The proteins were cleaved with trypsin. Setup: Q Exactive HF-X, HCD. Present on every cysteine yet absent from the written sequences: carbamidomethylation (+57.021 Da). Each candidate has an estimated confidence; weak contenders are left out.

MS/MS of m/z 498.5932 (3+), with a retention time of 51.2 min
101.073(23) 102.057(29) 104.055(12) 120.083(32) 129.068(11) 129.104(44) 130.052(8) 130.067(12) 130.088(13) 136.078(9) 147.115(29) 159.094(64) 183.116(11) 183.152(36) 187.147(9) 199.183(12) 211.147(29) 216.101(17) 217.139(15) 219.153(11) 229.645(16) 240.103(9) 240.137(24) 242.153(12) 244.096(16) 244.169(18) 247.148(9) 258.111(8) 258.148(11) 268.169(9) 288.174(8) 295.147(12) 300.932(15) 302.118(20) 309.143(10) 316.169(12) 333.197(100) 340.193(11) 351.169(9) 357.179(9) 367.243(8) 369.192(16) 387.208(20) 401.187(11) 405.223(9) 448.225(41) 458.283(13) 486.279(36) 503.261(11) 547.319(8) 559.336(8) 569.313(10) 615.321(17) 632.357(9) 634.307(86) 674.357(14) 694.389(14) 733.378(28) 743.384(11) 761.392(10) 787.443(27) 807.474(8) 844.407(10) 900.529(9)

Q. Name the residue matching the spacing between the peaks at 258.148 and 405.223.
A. The gap comes to 147.075. The residue that fits is phenylalanine (F), residue mass 147.068.

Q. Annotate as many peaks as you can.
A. {"imm Q": 101.073, "a_1": 102.057, "imm F": 120.083, "y_1-H2O": 129.104, "y_1-NH3": 130.088, "y_1": 147.115, "imm W": 159.094, "y_3-NH3++": 216.101, "internal FV-CO": 219.153, "internal EQ-H2O": 240.103, "b_2-H2O": 240.137, "internal FV": 247.148, "internal EQ": 258.111, "b_2": 258.148, "internal WD": 302.118, "y_4-NH3++": 309.143, "y_2-NH3": 316.169, "y_2": 333.197, "internal VEQ": 357.179, "b_3-H2O": 387.208, "internal VWD": 401.187, "b_3": 405.223, "y_3": 448.225, "b_4-H2O": 486.279, "b_5-H2O": 615.321, "y_4": 634.307, "y_5": 733.378, "b_6-H2O": 743.384, "b_6": 761.392, "y_6-NH3": 844.407}

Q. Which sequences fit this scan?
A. EKFVEQVWDWK (secure, 99%)

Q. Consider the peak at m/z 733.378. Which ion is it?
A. It is y_5 at m/z 733.378: the last 5 residues (VWDWK), charge 1+.